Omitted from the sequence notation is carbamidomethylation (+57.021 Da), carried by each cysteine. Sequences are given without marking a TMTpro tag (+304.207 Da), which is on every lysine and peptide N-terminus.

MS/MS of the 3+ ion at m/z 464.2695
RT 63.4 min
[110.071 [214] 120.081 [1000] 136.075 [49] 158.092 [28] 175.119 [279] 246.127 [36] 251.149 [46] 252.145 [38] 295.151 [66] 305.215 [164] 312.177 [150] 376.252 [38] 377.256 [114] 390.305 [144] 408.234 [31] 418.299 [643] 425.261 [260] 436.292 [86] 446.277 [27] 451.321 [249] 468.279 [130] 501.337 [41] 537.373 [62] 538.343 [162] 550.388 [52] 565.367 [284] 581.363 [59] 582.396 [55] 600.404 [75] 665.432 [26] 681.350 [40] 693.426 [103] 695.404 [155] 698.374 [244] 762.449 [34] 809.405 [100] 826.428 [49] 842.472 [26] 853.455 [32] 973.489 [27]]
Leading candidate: LFQCLLHR (near certain)
Modifications: only the fixed ones
Formula: C57[13C]7H104N16[15N]2O14S
Calculated mass: 1389.7876 Da
Precursor error: -0.6 ppm
Matched intensity: 77%
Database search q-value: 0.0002
Peak annotations: 110.071 imm H, 120.081 imm F, 158.092 y1-NH3, 175.119 y1, 251.149 int LH, 295.151 y2-NH3, 305.215 tag ion, 312.177 y2, 390.305 a1, 408.234 y3-NH3, 418.299 b1, 425.261 y3, 537.373 a2, 538.343 y4, 565.367 b2, 665.432 a3, 681.350 y5-NH3, 693.426 b3, 698.374 y5, 809.405 y6-NH3, 826.428 y6, 853.455 b4, 973.489 y7

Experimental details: Derived from Homo sapiens. Cleaved with trypsin. Note that fragmentation was by HCD.